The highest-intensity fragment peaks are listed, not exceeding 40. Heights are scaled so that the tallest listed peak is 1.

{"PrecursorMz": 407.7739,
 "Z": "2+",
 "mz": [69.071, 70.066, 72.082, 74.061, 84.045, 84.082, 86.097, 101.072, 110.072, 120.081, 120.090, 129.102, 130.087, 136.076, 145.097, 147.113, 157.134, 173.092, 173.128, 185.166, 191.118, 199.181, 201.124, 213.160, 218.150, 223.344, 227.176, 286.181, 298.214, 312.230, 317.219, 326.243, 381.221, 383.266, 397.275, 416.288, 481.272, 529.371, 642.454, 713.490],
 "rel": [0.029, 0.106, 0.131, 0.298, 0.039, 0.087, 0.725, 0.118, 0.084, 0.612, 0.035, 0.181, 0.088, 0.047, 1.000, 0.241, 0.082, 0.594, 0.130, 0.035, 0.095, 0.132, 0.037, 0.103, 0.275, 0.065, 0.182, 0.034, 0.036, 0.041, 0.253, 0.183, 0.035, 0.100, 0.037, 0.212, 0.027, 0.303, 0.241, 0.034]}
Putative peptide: TAILVVAK
Conf.: 0.99
Chemical formula: C38H71N9O10; Theoretical neutral mass: 813.5324 Da; Bond coverage: 7 of 7; Protein's organism: Verticillium dahliae; Specificity: one end was not made by the enzyme; Residues whose order the peaks leave open: none
Labelled peaks:
72.082	V immonium
74.061	a1
84.082	K-NH3 immonium
86.097	L/I immonium
129.102	y1-H2O
130.087	y1-NH3
145.097	a2
147.113	y1
173.092	b2
185.166	int LV-CO
199.181	int IL-CO
201.124	y2-NH3
213.160	int LV
218.150	y2
227.176	int IL
298.214	int AIL
312.230	int LVV
317.219	y3
326.243	int ILV
383.266	int LVVA
416.288	y4
529.371	y5
642.454	y6
713.490	y7

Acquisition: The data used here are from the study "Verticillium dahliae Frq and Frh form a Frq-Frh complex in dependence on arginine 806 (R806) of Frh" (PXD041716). The biological source of the sample is Verticillium dahliae JR2. The sample: strain: JR2; material: mycelium; medium: simulated xylem medium; time: 2 days; extract: GFP pull-down eluate. Digest: trypsin. The mass spectrometer used for acquisition was Q Exactive HF. Multiply charged fragments may be listed at their singly charged m/z, since the data were charge-deconvoluted.